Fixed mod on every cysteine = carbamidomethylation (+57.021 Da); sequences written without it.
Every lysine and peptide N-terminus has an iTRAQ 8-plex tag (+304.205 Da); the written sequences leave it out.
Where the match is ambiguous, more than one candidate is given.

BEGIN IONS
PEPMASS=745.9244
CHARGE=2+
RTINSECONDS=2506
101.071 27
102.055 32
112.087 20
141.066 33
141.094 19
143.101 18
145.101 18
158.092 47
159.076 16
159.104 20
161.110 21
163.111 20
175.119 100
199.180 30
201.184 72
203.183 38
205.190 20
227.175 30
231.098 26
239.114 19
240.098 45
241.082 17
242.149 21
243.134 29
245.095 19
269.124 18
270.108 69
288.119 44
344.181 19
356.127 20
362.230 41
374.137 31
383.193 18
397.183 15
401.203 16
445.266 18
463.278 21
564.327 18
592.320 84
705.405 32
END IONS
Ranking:
  GTELLLQQER (confident)
Elemental formula: C57[13C]7H111N18[15N]O21 | Error: -4.3 ppm | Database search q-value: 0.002 | Observed mass: 1489.834 Da
Peak identities:
y1 175.119
b1 362.230
b2 463.278
b3 592.320
b4 705.405
y1-NH3 158.092
b2-H2O 445.266
a3 564.327
TEL internal 344.181
imm(Q) 101.071
imm(E) 102.055
imm(R-NH3) 112.087

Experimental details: Organism: Rattus rattus. Experimental condition: material: INS-1E insulinoma cells; strain: INS-1E. Cleaved with trypsin. Data were collected with HCD fragmentation on LTQ Orbitrap Velos.